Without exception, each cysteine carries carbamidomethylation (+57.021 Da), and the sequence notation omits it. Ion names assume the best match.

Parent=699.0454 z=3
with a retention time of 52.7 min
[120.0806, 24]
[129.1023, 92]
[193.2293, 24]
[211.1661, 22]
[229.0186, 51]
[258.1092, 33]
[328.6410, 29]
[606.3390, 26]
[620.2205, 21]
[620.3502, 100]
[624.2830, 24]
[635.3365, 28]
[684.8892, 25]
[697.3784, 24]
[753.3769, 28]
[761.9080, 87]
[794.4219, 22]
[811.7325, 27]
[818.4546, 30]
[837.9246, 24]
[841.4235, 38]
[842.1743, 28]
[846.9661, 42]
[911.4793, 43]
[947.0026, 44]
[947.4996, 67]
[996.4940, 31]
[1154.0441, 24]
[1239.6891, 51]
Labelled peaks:
* 258.11 = int GEA
* 620.35 = b12++
* 697.38 = b14++
* 761.91 = b15++
* 818.45 = b16++
* 846.97 = b17++
* 911.48 = b18++
* 947.00 = b19++
* 947.50 = b19++ isotope
* 1239.69 = b12
Proposed peptides:
* KAQPARPPPPAQPGEIGEAIA, 90%
Calculated monoisotopic mass: 2094.1222 Da
Precursor error: -3.7 ppm
Intensity explained: 47%
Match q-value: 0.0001
From protein: Sorbin and SH3 domain-containing protein 2 (SORBS2, O94875)
Residues: 925-945
Organism: Homo sapiens
Observed mass: 2094.114 Da

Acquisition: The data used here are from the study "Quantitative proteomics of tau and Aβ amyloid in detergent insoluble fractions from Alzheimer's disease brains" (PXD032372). Sample origin: Homo sapiens. Experimental condition: material: frontal cortex; clinical group: Alzheimer's disease. Digestion: Lys-N. MS2 spectra: HCD, acquired on Orbitrap Eclipse.